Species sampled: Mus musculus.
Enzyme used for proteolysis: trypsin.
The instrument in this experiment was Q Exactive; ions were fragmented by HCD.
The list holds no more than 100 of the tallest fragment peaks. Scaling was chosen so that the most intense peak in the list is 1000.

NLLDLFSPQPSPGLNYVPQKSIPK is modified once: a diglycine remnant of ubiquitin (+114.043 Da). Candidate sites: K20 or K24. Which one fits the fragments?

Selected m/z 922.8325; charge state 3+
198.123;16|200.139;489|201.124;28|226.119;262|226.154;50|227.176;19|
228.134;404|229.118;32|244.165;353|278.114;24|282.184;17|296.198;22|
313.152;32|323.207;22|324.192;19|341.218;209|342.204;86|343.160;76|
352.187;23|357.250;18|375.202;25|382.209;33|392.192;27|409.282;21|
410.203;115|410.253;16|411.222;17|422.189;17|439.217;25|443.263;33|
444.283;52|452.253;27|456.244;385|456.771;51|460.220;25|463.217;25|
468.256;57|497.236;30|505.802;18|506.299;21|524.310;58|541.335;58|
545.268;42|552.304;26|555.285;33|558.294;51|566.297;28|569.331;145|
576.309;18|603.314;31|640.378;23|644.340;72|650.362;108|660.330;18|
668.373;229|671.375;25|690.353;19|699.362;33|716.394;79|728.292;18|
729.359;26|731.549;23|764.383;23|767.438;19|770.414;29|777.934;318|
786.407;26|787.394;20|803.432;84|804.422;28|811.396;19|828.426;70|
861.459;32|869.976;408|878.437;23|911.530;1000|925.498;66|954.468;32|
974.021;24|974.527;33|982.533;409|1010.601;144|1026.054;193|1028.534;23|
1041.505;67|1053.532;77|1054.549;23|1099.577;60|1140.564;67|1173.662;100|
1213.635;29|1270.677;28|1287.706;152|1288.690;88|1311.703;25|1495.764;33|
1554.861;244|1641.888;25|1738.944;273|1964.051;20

The fragment evidence, y2 at 244.165, y3 at 357.250 and y4 at 444.283, agrees with K20 but not with K24. NLLDLFSPQPSPGLNYVPQK[+114.0429]SIPK, modified at K20.

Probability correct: 99%
Peak assignments:
198.123 → PQ-28 internal
200.139 → a2
201.124 → SI internal
226.119 → PQ internal
226.154 → y2-18
227.176 → LL internal
228.134 → b2
229.118 → LD internal
244.165 → y2
278.114 → NY internal
313.152 → SPQ internal
323.207 → b3-18
324.192 → b3-17
341.218 → b3
342.204 → LLD internal
357.250 → y3
382.209 → PGLN internal
410.203 → SPQP internal
439.217 → b4-17
443.263 → K[+114.0429]SI internal
444.283 → y4
452.253 → PSPGL internal
456.244 → b4
460.220 → FSPQ internal
463.217 → DLFS internal
468.256 → PQK[+114.0429] internal
505.802 → y8(2+)
506.299 → y8(2+) iso1
541.335 → a5
545.268 → PGLNY internal
552.304 → b5-17
555.285 → PQK[+114.0429]S internal
569.331 → b5
644.340 → PGLNYV internal
668.373 → PQK[+114.0429]SI internal
716.394 → b6
777.934 → y13(2+)
786.407 → b7-17
803.432 → b7
861.459 → y15-17(2+)
869.976 → y15(2+)
911.530 → y7
925.498 → y16-17(2+)
974.021 → y17-17(2+)
974.527 → y17-17(2+) iso1
982.533 → y17(2+)
1010.601 → y8
1026.054 → y18(2+)
1028.534 → b9
1099.577 → y19(2+)
1173.662 → y9
1213.635 → y21(2+)
1270.677 → y10-17
1287.706 → y10
1554.861 → y13
1641.888 → y14
1738.944 → y15
1964.051 → y17